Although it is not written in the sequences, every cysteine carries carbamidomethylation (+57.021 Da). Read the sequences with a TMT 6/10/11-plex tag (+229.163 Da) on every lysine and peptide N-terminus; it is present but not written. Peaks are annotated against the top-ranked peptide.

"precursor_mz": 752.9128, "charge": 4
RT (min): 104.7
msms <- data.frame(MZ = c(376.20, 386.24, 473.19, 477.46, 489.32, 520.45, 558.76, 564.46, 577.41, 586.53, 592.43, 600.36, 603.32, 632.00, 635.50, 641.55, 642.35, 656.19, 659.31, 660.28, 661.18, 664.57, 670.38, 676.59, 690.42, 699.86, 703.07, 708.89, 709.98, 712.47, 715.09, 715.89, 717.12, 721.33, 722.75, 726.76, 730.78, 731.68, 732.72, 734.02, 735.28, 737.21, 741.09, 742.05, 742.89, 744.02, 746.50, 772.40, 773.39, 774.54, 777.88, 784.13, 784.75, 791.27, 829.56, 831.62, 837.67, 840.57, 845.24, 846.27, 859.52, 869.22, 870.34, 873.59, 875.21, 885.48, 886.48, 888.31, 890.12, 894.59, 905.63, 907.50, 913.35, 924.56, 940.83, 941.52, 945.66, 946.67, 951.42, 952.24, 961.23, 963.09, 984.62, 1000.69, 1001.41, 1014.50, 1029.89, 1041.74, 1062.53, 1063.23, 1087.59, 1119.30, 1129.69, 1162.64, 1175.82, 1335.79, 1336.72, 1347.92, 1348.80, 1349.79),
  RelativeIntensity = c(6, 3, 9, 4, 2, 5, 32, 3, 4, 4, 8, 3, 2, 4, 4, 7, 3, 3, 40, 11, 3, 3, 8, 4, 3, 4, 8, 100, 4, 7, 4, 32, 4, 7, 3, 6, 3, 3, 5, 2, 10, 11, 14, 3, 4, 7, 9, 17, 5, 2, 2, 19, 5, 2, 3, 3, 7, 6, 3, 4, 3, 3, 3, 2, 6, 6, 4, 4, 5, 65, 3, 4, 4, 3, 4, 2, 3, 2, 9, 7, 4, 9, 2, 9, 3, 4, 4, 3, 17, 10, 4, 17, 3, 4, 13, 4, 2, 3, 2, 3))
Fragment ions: 386.24 -> y(3) | 473.19 -> y(4) | 659.31 -> y(5) | 772.40 -> y(6) | 885.48 -> y(7) | 1000.69 -> y(8) | 1087.59 -> y(9) | 1335.79 -> y(11) | 715.89 -> b(7)^2+ | 670.38 -> b(12)^3+ | 708.89 -> b(13)^3+ | 1119.30 -> b(14)^2+ | 746.50 -> b(14)^3+ | 1175.82 -> b(15)^2+ | 784.13 -> b(15)^3+ | 1062.53 -> b(13)^2+ or y(16)^2+ | 660.28 -> y(5) 13C | 773.39 -> y(6) 13C | 1336.72 -> y(11) 13C
Top candidate: KAVEKGEEDTFSDLIWSNPR
Confidence: almost certain
Modified residues: only the fixed ones | Monoisotopic mass: 3007.6223 Da | Precursor error: -0.1 ppm | Matched intensity: 43% | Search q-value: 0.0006

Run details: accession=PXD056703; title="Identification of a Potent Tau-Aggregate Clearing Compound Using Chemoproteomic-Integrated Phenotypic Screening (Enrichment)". The origin of the sample is Homo sapiens. Sample conditions: strain: SH-SY5Y; material: cell lysate; extract: streptavidin enrichment of probe-labelled proteins. Proteolysis: trypsin. Mass spectrometer: Orbitrap Fusion Lumos. Fragmentation method: CID. Fragments were measured at unit resolution, so match them within 0.5 m/z.